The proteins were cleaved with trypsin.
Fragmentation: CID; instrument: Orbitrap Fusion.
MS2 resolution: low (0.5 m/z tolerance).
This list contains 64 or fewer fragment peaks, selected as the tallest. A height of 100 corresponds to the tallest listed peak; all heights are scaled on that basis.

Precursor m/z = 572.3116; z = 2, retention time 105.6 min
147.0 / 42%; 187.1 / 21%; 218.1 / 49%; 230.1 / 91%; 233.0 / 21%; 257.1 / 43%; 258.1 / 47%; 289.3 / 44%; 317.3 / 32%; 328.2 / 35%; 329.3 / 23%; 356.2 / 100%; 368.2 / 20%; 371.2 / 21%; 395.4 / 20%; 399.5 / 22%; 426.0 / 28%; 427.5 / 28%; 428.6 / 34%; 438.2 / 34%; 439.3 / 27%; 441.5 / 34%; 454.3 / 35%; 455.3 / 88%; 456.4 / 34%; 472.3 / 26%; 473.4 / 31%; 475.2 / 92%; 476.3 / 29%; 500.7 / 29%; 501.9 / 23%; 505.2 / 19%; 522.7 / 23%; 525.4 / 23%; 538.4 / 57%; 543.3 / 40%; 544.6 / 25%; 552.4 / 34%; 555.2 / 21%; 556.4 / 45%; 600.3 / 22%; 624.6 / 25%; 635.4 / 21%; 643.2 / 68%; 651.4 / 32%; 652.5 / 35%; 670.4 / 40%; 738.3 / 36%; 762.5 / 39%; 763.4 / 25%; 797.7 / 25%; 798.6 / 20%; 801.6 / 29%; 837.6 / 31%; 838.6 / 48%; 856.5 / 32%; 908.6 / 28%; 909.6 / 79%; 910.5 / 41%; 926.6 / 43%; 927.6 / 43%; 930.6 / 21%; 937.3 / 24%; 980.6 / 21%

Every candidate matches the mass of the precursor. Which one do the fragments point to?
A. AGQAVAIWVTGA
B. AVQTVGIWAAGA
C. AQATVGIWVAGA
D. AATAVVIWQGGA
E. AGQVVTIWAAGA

Pick E, AGQVVTIWAAGA. b and y ions matched to peaks: 5 for A, 6 for B, 4 for C, 1 for D and 9 for E.

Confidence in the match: very strong
What each peak is: y2 (147.0) | y3 (218.1) | b3 (257.1) | y4 (289.3) | b4 (356.2) | b5 (455.3) | b5 isotope (456.4) | y5 (475.2) | y5 isotope (476.3) | b6 (556.4) | b9-H2O (908.6) | b9 (926.6) | b10-NH3 (980.6)